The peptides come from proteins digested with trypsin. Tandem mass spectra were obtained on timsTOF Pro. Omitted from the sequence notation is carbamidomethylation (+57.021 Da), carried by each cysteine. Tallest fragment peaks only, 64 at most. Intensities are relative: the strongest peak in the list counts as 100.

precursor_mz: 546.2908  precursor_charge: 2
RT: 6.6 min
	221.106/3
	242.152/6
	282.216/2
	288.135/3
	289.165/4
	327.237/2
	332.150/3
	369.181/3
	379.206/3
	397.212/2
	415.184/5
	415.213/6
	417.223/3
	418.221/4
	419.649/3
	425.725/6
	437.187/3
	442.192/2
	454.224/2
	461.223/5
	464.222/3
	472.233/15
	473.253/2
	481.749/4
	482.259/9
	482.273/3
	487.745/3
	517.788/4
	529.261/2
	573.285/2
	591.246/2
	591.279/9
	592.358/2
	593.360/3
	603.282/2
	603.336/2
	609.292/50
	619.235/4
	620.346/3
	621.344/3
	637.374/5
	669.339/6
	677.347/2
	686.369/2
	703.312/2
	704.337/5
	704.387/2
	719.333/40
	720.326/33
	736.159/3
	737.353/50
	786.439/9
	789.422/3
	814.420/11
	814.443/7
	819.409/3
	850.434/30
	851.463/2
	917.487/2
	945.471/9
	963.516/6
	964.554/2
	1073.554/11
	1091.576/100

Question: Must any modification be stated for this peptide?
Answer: Nope.

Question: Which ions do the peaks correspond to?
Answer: y3 +HMK (415.213), y4 +G (472.233), y5 +H (609.292), y6 +Q (737.353), y6 2+ (369.181), y7 +L (850.434), y7 2+ (425.725), y8 +I (963.516), y8 2+ (482.259), y9 2+ +A (517.788), b3 +GAI (242.152), b6 +LQH (620.346), b8 +GH (814.443), b9 +M (945.471), y4-H2O (454.224), y6-NH3 (720.326), b6-NH3 (603.336), a6 (592.358), a8 (786.439), precursor (1091.576)

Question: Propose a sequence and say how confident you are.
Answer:
1. GAILQHGHMK | 0.99

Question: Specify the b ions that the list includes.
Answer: b3, b6, b8 and b9.

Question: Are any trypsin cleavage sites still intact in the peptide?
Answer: The peptide contains none.

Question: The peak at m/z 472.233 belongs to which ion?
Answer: The peak at m/z 472.233 comes from y4, that is, the last 4 residues (GHMK), charge 1+.

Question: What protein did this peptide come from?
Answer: Alpha-2-macroglobulin-like (LOC118936592, A0A8C7WD40, Oncorhynchus mykiss), residues 517 to 526 (not unique: other genes encoding it, 8).